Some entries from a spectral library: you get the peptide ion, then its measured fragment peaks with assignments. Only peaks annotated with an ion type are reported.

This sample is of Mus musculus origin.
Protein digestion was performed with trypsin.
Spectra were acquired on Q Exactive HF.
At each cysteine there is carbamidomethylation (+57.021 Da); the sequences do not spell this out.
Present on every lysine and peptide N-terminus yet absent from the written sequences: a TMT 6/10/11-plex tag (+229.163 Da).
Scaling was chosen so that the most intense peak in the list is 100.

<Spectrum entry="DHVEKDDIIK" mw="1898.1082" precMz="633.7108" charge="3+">
<mz_values>230.171 376.276 649.345 345.197 482.257 602.444 489.361 717.472 454.264 777.966 110.072 710.367 591.829 581.325 659.904 705.885 709.440 588.319 717.362 102.056</mz_values>
<intensity_values>100 48 29 27 23 21 15 12 11 10 10 9 9 8 6 6 5 5 3 3</intensity_values>
<annotation>"whole tag" "y1" "b7^2+" "b1" "b2" "y3" "y2" "y4" "a2" "y9^2+" "imm H" "b4" "b6^2+" "b3" "y7^2+" "b8^2+" "y8^2+" "int(KDD)" "int(EKDD)" "imm E"</annotation>
</Spectrum>
How sure: 99%